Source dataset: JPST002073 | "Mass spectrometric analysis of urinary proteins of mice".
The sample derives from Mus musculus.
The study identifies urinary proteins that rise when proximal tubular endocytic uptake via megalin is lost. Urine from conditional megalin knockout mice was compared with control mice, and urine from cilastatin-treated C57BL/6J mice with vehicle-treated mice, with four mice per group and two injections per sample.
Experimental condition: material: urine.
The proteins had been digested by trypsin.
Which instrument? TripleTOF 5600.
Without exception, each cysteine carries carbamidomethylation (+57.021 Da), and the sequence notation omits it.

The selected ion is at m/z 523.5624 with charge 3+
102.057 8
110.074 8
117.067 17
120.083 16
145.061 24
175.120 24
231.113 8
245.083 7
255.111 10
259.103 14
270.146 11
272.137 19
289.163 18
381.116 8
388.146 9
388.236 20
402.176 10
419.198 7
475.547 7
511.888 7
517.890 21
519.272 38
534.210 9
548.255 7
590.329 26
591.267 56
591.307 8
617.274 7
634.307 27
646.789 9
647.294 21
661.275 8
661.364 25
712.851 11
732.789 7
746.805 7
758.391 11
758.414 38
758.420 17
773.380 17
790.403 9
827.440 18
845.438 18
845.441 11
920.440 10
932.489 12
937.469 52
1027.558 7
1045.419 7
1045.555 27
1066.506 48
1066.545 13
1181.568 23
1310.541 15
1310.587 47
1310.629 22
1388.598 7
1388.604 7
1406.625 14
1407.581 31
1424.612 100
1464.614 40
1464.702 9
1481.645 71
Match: SGNEDEFRDMVNR (prob. 0.99)
Elemental formula: C62H97N21O25S; Calculated monoisotopic mass: 1567.6685 Da; Precursor error: -2.0 ppm; Share of listed intensity explained: 63%; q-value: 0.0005; Protein: Alpha-amylase 1 (Amy1, P00687); Protein's organism: Mus musculus; Observed mass: 1567.665 Da
Fragment annotation:
102.057 8 immonium E
110.074 8 ?
117.067 17 a2
120.083 16 immonium F
145.061 24 b2
175.120 24 y1
231.113 8 a3
245.083 7 ?
255.111 10 ?
259.103 14 b3
270.146 11 ?
272.137 19 y2-17
289.163 18 y2
381.116 8 ?
388.146 9 b4
388.236 20 y3
402.176 10 ?
419.198 7 ?
475.547 7 y11^3
511.888 7 ?
517.890 21 parent-17^3
519.272 38 y4
534.210 9 ?
548.255 7 ?
590.329 26 ?
591.267 56 y9^2
591.307 8 ?
617.274 7 y5-17
634.307 27 y5
646.789 9 y10-18^2
647.294 21 ?
661.275 8 ?
661.364 25 ?
712.851 11 ?
732.789 7 ?
746.805 7 ?
758.391 11 ?
758.414 38 ?
758.420 17 ?
773.380 17 y6-17
790.403 9 y6
827.440 18 ?
845.438 18 ?
845.441 11 ?
920.440 10 y7-17
932.489 12 ?
937.469 52 y7
1027.558 7 ?
1045.419 7 ?
1045.555 27 ?
1066.506 48 y8
1066.545 13 ?
1181.568 23 ?
1310.541 15 ?
1310.587 47 y10
1310.629 22 ?
1388.598 7 ?
1388.604 7 ?
1406.625 14 y11-18
1407.581 31 y11-17
1424.612 100 y11
1464.614 40 y12-17
1464.702 9 ?
1481.645 71 y12